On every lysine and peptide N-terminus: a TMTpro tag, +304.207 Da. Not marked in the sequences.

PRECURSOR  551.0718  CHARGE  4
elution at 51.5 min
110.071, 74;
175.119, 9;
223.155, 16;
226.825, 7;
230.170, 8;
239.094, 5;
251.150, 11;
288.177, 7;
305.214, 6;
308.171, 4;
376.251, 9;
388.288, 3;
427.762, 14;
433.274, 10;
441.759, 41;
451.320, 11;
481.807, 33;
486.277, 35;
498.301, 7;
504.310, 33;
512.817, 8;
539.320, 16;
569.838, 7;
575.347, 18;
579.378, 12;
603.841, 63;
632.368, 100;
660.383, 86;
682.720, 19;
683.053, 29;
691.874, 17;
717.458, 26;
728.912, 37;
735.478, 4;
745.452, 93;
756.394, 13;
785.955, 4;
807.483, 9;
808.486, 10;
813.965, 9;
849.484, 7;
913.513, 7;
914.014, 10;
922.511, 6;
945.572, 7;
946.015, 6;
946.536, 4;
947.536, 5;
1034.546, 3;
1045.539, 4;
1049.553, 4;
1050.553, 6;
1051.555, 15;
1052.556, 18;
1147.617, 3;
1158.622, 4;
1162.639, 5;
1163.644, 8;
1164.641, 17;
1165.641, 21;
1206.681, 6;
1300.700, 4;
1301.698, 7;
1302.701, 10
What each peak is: 110.071 = Imm-H | 175.119 = y1 | 223.155 = internal LH-CO | 226.825 = y3+++ | 251.150 = internal LH | 305.214 = cleaved tag | 308.171 = internal GLH | 376.251 = b1 | 433.274 = b2 | 441.759 = b7++ | 481.807 = y6++ | 486.277 = y10+++ | 498.301 = b8++ | 504.310 = b3 | 539.320 = y7++ | 575.347 = b4 | 603.841 = y8++ | 632.368 = b5 | 660.383 = y9++ | 717.458 = a6 | 728.912 = y10++ | 735.478 = y4 | 745.452 = b6 | 813.965 = y12++ | 849.484 = y13++ | 913.513 = y15++ | 914.014 = y15++ iso1 | 945.572 = y6-NH3 | 1206.681 = y8
Match: AGAAGLHIEDQVGAKR (99%)
Mods: only the fixed ones; Elemental formula: C83[13C]14H163N25[15N]4O28; Error: +0.3 ppm; Neutral mass: 2200.258 Da; Residues whose order the peaks leave open: Q11-V12, A14-K15

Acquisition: The digest was prepared with trypsin. Measured on Orbitrap Fusion Lumos.